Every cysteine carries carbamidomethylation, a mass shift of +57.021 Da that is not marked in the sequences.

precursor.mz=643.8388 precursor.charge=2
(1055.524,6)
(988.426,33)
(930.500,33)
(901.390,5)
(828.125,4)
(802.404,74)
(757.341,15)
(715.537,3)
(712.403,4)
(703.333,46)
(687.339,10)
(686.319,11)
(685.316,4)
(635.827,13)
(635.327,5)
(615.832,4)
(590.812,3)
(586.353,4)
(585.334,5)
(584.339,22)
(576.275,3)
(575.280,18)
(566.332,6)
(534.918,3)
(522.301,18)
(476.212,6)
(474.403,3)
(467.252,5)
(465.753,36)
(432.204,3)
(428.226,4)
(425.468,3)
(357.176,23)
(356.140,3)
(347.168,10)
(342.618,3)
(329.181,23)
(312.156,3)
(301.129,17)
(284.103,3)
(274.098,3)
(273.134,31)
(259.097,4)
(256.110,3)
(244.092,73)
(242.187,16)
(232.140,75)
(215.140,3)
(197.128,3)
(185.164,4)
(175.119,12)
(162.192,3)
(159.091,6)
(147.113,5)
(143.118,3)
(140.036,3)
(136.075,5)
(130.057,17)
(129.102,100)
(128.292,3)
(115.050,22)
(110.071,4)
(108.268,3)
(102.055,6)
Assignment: GGEIKVQVEDGR
Estimated confidence: firm
Calculated mass: 1285.6626 Da | Mass error: +0.3 ppm | Share of listed intensity explained: 61% | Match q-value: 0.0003 | Precursor neutral mass: 1285.663 Da | Residues whose order the peaks leave open: none
Peak annotations:
y1: 175.119
y2: 232.140
y3: 347.168
y4: 476.212
y5: 575.280
y6: 703.333
y7: 802.404
y8: 930.500
y8^2: 465.753
y9^2: 522.301
b2: 115.050
b3: 244.092
b4: 357.176
b6: 584.339
b7: 712.403
b10: 1055.524
y6-H2O: 685.316
y6-NH3: 686.319
b6-H2O: 566.332
a4: 329.181
precursor-NH3^2: 635.327
int IK: 242.187
E immonium: 102.055

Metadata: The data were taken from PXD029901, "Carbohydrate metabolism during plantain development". Organism(s): Musa AAB Group. The sample: material: fruit pulp; extract: phenol extraction, ammonium acetate precipitation, tryptic digest. The digesting enzyme was trypsin. Mass spectrometer used: Q Exactive.